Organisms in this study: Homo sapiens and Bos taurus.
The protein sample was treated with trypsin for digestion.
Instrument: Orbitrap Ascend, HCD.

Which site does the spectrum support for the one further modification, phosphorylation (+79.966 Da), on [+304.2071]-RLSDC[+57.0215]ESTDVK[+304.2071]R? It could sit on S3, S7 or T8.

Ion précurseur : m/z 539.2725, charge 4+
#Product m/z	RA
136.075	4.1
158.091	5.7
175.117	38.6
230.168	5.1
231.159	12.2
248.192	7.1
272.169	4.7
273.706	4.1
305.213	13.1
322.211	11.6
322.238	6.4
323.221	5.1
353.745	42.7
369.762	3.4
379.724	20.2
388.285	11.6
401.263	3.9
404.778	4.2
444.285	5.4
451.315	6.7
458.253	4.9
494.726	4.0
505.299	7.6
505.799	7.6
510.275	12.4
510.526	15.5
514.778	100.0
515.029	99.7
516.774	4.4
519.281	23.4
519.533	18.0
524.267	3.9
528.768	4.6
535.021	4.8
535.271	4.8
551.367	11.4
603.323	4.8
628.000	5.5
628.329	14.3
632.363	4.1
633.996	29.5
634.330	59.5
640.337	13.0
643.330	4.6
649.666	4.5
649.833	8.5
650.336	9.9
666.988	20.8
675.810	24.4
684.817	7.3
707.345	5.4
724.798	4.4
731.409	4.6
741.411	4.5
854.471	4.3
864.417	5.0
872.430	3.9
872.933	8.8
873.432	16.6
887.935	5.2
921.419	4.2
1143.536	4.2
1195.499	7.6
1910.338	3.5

So it is S3: [+304.2071]-RLS[+79.9663]DC[+57.0215]ESTDVK[+304.2071]R. The observation of y6 2+ at 505.299, y8 2+ at 649.833 and y9 2+ at 707.345 is consistent with S3 and inconsistent with S7. S3 fits y6 2+ at 505.299, y8 2+ at 649.833 and y9 2+ at 707.345; the alternative, T8, fails to.

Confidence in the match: 0.99
Explained peaks:
514.778  prec-H3PO4 4+
515.029  prec-H3PO4 4+ isotope
353.745  y3 2+
175.117  y1
675.810  b9-H3PO4 2+
379.724  b4-H3PO4 2+
305.213  tag ion
231.159  b1 2+
322.211  b3-H3PO4 2+
650.336  y8 2+ isotope
649.833  y8 2+
505.799  y6 2+ isotope
505.299  y6 2+
158.091  y1-NH3
707.345  y9 2+
535.021  prec-NH3 4+
535.271  prec-NH3 4+ isotope
724.798  b9 2+